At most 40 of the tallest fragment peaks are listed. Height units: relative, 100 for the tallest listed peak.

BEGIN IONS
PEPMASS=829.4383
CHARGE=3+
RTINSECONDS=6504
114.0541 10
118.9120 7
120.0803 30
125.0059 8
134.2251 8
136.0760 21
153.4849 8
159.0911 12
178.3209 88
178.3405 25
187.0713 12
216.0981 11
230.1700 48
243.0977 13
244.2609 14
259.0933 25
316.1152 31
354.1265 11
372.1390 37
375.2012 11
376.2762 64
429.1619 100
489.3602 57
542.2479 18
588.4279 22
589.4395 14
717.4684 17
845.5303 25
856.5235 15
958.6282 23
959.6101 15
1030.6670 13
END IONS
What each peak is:
mz,ion
376.28,y1
489.36,y2
588.43,y3
717.47,y4
845.53,y5
114.05,b1
243.10,b2
372.14,b3
429.16,b4
542.25,b5
354.13,b3-H2O
187.07,int(EG)
216.10,int(NT)
259.09,int(EE)
316.12,int(EEG)
230.17,intact tag
Sequence: (ac)-AEEGIAAGGVMDVNTALQEVLK(tmt) 99%
Elemental formula: C104[13C]4H181N26[15N]O37S
Share of listed intensity explained: 62%
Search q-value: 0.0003
Protein: Small ribosomal subunit protein eS12 (RPS12, P25398)
Position in protein: 2-23
Taxon: Homo sapiens

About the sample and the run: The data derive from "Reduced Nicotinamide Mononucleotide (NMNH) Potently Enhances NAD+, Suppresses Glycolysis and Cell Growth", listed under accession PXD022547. organism=Homo sapiens. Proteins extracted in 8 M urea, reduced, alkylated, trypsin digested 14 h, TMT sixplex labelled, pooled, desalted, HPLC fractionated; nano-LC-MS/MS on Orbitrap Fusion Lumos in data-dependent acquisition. Conditions of this sample: material: cultured cells. Digestion was done with trypsin. The instrument in this experiment was Orbitrap Fusion Lumos; ions were fragmented by HCD.